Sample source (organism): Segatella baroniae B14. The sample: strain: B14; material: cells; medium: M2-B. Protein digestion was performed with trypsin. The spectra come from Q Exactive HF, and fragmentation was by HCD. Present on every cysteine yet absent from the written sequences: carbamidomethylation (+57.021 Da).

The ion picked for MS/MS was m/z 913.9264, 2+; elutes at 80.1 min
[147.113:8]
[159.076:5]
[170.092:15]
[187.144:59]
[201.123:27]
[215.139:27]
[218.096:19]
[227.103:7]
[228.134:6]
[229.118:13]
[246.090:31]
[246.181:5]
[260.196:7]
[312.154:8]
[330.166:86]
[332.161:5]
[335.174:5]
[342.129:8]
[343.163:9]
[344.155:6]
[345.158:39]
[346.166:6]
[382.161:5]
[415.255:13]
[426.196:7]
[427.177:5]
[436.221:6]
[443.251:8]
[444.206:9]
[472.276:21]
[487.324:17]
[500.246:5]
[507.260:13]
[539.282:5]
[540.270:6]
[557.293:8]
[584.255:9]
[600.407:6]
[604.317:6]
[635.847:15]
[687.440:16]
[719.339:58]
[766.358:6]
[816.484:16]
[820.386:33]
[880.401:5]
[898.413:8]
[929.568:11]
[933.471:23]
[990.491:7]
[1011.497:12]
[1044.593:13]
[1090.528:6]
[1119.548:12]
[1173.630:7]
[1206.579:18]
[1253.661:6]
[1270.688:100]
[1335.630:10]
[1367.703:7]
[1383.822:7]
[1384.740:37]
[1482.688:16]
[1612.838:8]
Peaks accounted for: 147.113 y1, 335.174 y3, 436.221 y4, 507.260 y5, 719.339 y7, 820.386 y8, 933.471 y9, 1119.548 y10, 1206.579 y11, 1335.630 y12, 1482.688 y13, 246.090 b2, 345.158 b3, 218.096 a2
Candidate sequences:
- NMVFESWLTPDATGMK | confident
Calculated mass: 1825.8379 Da
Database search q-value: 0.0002
Protein: Alpha-glucosidase (susB, D8DXY7)
Protein positions: 248-263
Neutral mass: 1825.838 Da
Likely co-fragmented peptide: TIDINPEDIESINILK, charge 2, m/z 913.99; its peaks: 215.139 b2, 260.196 y2, 330.166 b3, 443.251 b4, 487.324 y4, 557.293 b5, 600.407 y5, 687.440 y6, 816.484 y7, 898.413 b8, 929.568 y8, 1011.497 b9, 1044.593 y9, 1173.630 y10, 1270.688 y11, 1612.838 y14